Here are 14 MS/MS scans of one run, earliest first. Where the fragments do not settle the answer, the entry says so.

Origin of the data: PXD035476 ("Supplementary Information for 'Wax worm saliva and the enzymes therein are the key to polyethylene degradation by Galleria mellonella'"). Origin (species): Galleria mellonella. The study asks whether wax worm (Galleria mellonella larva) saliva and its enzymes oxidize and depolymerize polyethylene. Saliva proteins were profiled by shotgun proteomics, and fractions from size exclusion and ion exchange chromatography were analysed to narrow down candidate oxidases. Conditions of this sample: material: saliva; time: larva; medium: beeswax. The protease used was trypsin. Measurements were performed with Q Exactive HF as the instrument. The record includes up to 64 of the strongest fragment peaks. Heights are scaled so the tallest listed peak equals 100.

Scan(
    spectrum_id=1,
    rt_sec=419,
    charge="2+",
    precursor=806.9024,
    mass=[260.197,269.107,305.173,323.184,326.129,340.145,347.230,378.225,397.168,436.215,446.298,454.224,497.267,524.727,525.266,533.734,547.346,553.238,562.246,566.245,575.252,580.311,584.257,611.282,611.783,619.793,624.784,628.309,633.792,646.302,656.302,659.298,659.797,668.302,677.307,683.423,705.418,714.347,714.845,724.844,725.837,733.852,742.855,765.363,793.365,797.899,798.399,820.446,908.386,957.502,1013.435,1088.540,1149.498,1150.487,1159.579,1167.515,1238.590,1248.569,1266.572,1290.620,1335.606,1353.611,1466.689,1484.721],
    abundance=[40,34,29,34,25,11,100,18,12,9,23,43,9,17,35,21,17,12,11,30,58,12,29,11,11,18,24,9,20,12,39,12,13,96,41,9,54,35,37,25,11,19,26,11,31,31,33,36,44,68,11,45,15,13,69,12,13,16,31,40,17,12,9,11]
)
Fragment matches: 260.197: y2, 269.107: internal HM, 305.173: b3-H2O, 323.184: b3, 326.129: internal GHM, 340.145: internal HMA, 347.230: y3, 397.168: internal GHMA, 436.215: b4-H2O, 446.298: y4, 454.224: b4, 497.267: a5, 524.727: b10-H2O^2, 525.266: b5, 533.734: b10^2, 547.346: y5, 575.252: b11-H2O^2, 584.257: b11^2, 624.784: b12-H2O^2, 628.309: a6, 633.792: b12^2, 656.302: b6, 668.302: b13-H2O^2, 677.307: b13^2, 705.418: y7, 714.347: y13^2, 714.845: y13^2 isotope, 724.844: b14-H2O^2, 733.852: b14^2, 742.855: y14^2, 765.363: a7, 793.365: b7, 797.899: prec-H2O^2, 798.399: prec-NH3^2, 820.446: y8, 908.386: b8, 957.502: y9, 1088.540: y10, 1149.498: b11-H2O, 1150.487: b11-NH3, 1159.579: y11, 1167.515: b11, 1248.569: b12-H2O, 1266.572: b12, 1290.620: y12, 1335.606: b13-H2O, 1353.611: b13, 1466.689: b14, 1484.721: y14
Call: KGHMAMHDGTTVSLK
Match confidence: 0.99
Modified residues: none
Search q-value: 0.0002
Order not shown by the fragments: G9-T10

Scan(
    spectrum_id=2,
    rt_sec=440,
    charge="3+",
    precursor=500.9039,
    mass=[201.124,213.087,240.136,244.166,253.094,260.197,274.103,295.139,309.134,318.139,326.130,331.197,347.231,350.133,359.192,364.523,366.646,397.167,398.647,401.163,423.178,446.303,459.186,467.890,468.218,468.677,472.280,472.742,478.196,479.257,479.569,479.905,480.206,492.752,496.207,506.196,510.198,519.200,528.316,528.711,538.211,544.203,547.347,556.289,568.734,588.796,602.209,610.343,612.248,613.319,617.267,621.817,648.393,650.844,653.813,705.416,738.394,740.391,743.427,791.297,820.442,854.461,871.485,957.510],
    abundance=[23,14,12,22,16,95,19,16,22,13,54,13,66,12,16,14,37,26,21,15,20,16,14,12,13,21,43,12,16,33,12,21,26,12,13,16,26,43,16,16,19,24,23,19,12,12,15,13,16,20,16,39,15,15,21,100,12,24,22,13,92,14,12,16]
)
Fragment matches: 201.124: internal TV, 253.094: internal HD, 260.197: y2, 274.103: internal DGT, 326.130: b3, 347.231: y3, 359.192: internal GTTV, 397.167: b4, 398.647: b7^2, 446.303: y4, 468.677: b9-H2O^2, 479.257: y9^2, 479.569: prec-CH4SO^3, 479.905: prec-CH4SO^3 isotope, 480.206: b5-CH4SO, 519.200: b10-H2O^2, 544.203: b5, 547.347: y5, 568.734: b11-H2O^2, 612.248: b12-H2O^2, 617.267: b6-CH4SO, 621.817: y12-CH4SO^2, 648.393: y6, 653.813: y12^2, 705.416: y7, 820.442: y8, 957.510: y9
Call: GHMAM[Oxidation]HDGTTVSLK
Match confidence: 0.95
Modified residues: oxidation on M5
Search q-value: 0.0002
Order not shown by the fragments: G1-H2, L13-K14

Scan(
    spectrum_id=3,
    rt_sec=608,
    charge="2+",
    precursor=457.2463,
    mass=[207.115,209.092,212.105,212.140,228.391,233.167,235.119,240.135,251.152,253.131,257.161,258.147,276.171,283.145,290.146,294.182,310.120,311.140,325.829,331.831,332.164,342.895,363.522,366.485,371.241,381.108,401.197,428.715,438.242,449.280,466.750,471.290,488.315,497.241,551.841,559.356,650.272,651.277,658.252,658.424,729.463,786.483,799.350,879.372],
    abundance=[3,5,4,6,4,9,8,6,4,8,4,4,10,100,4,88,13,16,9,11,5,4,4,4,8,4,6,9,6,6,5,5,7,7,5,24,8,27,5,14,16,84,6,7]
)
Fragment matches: none
Call: unidentified

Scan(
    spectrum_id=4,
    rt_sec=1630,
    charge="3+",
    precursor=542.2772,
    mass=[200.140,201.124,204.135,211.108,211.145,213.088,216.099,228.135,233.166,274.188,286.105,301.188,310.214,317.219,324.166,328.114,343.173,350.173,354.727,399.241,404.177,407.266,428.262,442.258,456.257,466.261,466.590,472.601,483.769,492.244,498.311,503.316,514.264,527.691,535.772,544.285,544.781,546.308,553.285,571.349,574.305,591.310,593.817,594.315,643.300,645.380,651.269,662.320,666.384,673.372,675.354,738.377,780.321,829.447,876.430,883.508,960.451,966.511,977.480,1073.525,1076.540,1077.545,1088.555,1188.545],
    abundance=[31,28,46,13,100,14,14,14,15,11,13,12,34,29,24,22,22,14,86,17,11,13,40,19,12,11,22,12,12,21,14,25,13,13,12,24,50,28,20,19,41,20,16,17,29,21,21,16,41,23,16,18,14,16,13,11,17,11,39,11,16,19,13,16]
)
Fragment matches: none
Call: not identified

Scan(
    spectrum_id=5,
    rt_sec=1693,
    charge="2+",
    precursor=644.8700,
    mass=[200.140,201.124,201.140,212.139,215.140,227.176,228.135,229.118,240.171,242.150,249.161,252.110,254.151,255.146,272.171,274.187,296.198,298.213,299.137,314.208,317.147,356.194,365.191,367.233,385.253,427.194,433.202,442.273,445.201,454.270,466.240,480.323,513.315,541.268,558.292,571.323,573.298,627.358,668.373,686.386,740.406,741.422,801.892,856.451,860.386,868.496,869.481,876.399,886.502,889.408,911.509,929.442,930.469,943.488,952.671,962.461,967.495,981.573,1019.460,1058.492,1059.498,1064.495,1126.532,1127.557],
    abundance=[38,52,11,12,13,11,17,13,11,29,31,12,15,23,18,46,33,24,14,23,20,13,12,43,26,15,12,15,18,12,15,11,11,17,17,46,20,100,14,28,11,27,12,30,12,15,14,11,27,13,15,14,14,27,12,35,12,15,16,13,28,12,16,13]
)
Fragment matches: none
Call: unknown

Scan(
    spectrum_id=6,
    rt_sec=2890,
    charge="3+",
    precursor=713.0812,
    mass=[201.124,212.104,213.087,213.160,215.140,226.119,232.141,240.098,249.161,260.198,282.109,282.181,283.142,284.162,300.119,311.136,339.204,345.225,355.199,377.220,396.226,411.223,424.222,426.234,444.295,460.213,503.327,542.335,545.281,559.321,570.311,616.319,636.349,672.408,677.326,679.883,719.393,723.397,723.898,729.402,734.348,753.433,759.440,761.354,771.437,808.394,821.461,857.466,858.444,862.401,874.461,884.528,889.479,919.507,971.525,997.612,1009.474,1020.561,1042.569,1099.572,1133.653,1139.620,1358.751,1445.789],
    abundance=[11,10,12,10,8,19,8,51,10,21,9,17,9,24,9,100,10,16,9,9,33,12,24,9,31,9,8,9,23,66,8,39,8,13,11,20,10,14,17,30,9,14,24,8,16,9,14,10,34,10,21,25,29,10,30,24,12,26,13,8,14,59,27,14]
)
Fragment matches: none
Call: unassigned

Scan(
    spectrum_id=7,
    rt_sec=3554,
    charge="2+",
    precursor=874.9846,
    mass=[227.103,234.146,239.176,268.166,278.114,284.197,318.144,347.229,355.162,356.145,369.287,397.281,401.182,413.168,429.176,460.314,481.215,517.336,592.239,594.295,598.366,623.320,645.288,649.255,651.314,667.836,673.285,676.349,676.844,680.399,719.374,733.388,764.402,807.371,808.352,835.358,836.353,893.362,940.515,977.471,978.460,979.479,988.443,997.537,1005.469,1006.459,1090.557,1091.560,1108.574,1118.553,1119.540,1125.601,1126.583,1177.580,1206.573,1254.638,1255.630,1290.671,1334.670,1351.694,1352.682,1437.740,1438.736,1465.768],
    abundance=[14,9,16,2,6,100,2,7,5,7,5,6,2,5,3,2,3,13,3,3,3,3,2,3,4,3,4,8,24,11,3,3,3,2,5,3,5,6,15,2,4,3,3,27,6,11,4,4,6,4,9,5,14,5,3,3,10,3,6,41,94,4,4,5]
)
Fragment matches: 227.103: internal PE, 234.146: y2, 284.197: b3, 318.144: internal GPY, 347.229: y3, 355.162: internal PEQ, 369.287: a4, 397.281: b4, 460.314: y4, 517.336: y5, 594.295: internal PYYGI, 667.836: y12-NH3^2, 676.349: y12^2, 680.399: y6, 940.515: y8, 997.537: y9, 1108.574: y10-NH3, 1125.601: y10, 1254.638: y11, 1334.670: y12-NH3, 1351.694: y12
Call: GLIIPEQGPYYGILSK via the M+1 peak
Match confidence: 0.90
Modified residues: none
Order not shown by the fragments: G1-I3, P9-Y10, S15-K16

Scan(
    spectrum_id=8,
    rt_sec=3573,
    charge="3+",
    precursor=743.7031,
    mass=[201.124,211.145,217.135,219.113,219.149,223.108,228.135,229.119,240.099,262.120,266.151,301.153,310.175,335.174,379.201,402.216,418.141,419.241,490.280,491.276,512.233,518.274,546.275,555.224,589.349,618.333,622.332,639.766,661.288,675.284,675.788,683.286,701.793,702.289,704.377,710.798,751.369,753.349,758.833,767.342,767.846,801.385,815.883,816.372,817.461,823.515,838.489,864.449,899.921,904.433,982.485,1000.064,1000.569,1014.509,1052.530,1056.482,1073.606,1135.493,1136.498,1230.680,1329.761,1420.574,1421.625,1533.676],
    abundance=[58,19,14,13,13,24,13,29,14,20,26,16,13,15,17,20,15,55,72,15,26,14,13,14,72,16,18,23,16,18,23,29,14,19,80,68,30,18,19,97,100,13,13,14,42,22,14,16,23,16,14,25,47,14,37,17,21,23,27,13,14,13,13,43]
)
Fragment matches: 219.113: b2, 379.201: y3, 622.332: y6, 751.369: y7, 864.449: y8, 904.433: b8, 1052.530: y10
Call: FAETLENVC[Carbamidomethyl]ISTIESGVMTK
Match confidence: 0.85
Other possibilities: another sequence or form (0.15)
Modified residues: carbamidomethylation on C9
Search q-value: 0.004
Order not shown by the fragments: F1-A2, E3-V8, C9-I10, S11-T12, S15-V17, M18-K20
Likely interfering peptide: C[Carbamidomethyl]PEHSHHQQHAALPPAC[Carbamidomethyl]EQVFGGTSTLRPLSLVLDVAPFR, 6+, precursor 744.21. Ions: 419.241: y3, 490.280: y4, 589.349: y5, 704.377: y6, 817.461: y7, 1533.676: b13

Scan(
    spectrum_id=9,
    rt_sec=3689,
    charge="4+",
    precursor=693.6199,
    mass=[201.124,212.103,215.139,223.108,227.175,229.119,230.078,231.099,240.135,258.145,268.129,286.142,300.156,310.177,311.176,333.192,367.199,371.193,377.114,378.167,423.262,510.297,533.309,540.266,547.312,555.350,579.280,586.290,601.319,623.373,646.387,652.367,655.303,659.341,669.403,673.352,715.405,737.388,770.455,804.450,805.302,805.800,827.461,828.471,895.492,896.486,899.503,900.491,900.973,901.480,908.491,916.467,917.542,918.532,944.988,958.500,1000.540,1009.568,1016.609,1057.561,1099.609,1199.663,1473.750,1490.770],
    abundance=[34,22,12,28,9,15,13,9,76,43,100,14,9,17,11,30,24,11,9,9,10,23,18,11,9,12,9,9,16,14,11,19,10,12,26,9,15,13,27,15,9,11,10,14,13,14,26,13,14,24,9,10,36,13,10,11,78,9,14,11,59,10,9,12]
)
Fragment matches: none
Call: unidentified

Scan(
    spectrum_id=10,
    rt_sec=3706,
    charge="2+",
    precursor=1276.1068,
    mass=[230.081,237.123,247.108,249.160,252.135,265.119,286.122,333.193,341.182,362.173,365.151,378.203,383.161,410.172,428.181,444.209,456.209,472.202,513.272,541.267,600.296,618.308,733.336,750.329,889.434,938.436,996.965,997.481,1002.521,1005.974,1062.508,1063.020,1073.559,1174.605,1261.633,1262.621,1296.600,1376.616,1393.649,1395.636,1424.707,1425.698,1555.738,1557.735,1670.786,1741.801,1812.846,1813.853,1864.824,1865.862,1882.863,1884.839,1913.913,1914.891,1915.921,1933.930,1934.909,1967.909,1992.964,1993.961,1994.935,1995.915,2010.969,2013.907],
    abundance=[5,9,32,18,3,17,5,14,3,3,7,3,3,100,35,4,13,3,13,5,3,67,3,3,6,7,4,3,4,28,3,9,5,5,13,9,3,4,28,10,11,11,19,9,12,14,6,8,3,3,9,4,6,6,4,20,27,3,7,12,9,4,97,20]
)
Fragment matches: 237.123: a2, 247.108: b2-H2O, 265.119: b2, 286.122: internal PGM, 333.193: y2, 341.182: internal PTAA, 378.203: internal TYI, 410.172: b3-H2O, 428.181: b3, 456.209: internal PTAAD, 472.202: internal PGMW, 513.272: a4, 541.267: b4, 618.308: y5, 733.336: y6, 889.434: y7, 996.965: y18-H2O^2, 997.481: y18-NH3^2, 1002.521: y8, 1005.974: y18^2, 1062.508: y19^2, 1073.559: y9, 1174.605: y10, 1261.633: y11, 1424.707: y12, 1425.698: y12 isotope, 1555.738: y13, 1670.786: y14, 1741.801: y15, 1812.846: y16, 1813.853: y16 isotope, 1913.913: y17, 1915.921: b17-H2O, 1933.930: b17, 1992.964: y18-H2O, 1993.961: y18-H2O isotope, 2010.969: y18, 2013.907: b18-NH3
Call: YTYIPTAADMYSTALRDPGMWK
Match confidence: 0.99
Modified residues: none
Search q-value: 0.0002
Order not shown by the fragments: Y1-T2, P18-M20, W21-K22

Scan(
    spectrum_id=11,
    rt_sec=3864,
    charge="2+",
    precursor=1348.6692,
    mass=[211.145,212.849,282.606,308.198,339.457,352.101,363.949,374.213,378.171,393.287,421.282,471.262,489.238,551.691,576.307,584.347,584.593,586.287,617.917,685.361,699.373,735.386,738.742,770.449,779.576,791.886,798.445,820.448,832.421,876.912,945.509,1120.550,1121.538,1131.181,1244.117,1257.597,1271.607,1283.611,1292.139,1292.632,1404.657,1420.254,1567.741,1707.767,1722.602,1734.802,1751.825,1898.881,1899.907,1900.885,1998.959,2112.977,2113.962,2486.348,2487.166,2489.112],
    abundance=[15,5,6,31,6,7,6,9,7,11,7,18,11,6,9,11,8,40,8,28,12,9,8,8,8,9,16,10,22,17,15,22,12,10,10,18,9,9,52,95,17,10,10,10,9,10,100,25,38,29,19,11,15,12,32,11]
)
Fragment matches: 211.145: b2, 308.198: b3, 374.213: y3, 393.287: a4, 421.282: b4, 471.262: internal PPIY, 489.238: internal PIYD, 576.307: y5, 584.347: b5, 586.287: internal PPIYD, 685.361: internal PPIYDV, 699.373: b6, 770.449: a7, 798.445: b7, 820.448: y7, 945.509: b8, 1120.550: y10, 1257.597: y11, 1283.611: y22-NH3^2, 1292.139: y22^2, 1292.632: b11, 1404.657: y12, 1567.741: y13, 1734.802: y15-NH3, 1751.825: y15, 1898.881: y16, 2112.977: y18
Call: IPPIYDVFPSYFHNGEIMTTAQR
Match confidence: 0.99
Modified residues: none
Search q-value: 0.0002
Order not shown by the fragments: P9-S10, N14-E16, I17-M18, A21-R23

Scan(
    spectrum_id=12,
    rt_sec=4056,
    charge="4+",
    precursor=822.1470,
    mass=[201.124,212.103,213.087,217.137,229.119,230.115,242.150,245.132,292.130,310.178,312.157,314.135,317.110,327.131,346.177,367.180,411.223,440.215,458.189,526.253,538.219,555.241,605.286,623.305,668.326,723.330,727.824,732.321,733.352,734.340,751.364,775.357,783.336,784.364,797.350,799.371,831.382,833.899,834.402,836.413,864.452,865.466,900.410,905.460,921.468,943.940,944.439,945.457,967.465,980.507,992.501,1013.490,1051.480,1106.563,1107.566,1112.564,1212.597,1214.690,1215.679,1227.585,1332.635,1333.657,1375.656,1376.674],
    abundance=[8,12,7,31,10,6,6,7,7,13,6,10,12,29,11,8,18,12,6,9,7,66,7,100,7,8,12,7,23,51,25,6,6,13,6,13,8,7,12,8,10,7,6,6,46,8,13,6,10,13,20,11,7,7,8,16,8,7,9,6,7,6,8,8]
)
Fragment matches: 201.124: internal LS, 212.103: internal PN, 213.087: internal DP, 217.137: a2, 229.119: internal DL, 242.150: internal IQ, 245.132: b2, 292.130: internal GYA, 310.178: y2, 312.157: y5^2, 314.135: internal PDT, 327.131: internal PND, 367.180: y6-H2O^2, 411.223: y3, 440.215: internal LPND, 458.189: internal NDLD, 526.253: y4, 555.241: internal PNDLD, 605.286: y5-H2O, 623.305: y5, 733.352: y6-H2O, 734.340: y6-NH3, 751.364: y6, 799.371: b7, 864.452: y7, 921.468: y8, 967.465: b9, 992.501: y9, 1051.480: y18-NH3^2, 1212.597: y11, 1375.656: y12
Call: MLPNDLDPALSFC[Carbamidomethyl]SHLVYGYAGIQPDTYK
Match confidence: 0.90
Modified residues: carbamidomethylation on C13
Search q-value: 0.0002
Order not shown by the fragments: M1-L2, P3-D7, P8-A9, L10-V17, G19-Y20, Y28-K29

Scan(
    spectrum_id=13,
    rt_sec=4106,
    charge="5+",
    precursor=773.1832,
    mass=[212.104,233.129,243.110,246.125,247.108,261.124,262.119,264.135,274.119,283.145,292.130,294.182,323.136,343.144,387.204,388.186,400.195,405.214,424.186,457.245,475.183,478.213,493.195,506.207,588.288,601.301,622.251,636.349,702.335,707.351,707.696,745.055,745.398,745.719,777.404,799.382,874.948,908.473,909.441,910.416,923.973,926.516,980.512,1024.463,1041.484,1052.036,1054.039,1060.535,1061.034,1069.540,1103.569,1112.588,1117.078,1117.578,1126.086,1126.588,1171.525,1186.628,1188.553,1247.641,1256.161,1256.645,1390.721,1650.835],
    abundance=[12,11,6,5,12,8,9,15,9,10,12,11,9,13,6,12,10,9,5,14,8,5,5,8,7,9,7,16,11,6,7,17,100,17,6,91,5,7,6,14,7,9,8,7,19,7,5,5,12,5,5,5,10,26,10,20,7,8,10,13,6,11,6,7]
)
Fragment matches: 212.104: internal PN, 233.129: internal YP-CO, 243.110: internal NQ, 261.124: internal YP, 262.119: internal FN, 264.135: a2, 274.119: b2-H2O, 292.130: b2, 294.182: y2, 343.144: internal PNM, 387.204: b3-H2O, 388.186: b3-NH3, 400.195: y6^2, 405.214: b3, 424.186: internal PYY, 457.245: y3, 506.207: internal PNMY, 588.288: y4, 601.301: b5-H2O, 702.335: y5, 799.382: y6, 910.416: y7-NH3, 1024.463: y8-NH3, 1041.484: y8, 1060.535: b18-H2O^2, 1061.034: b18-NH3^2, 1069.540: b18^2, 1117.078: b19-H2O^2, 1117.578: b19-NH3^2, 1126.086: b19^2, 1126.588: b19^2 isotope, 1171.525: y9-NH3, 1188.553: y9
Call: QYIVDNKPFGYPFDRPVTLPYYFNQPNMYFK
Match confidence: 0.90
Modified residues: none
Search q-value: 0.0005
Order not shown by the fragments: Q1-Y2, V4-T18, P20-Y22, N24-Q25, F30-K31

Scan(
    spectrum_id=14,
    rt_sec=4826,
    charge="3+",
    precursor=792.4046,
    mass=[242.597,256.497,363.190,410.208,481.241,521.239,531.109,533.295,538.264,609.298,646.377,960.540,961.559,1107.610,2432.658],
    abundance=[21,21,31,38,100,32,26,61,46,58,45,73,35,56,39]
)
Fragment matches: 363.190: y3, 410.208: b4, 481.241: b5, 521.239: b6-NH3, 533.295: y5, 538.264: b6, 609.298: b7, 646.377: y6, 960.540: y9, 1107.610: y10
Call: [Gln->pyro-Glu]-QLANAGASTTPSWFTNVLGLSEK
Match confidence: 0.90
Modified residues: cyclisation to pyroglutamate on the N-terminus
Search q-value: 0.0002
Order not shown by the fragments: Q1-N4, S8-W13, T15-V17, G19-L20, S21-K23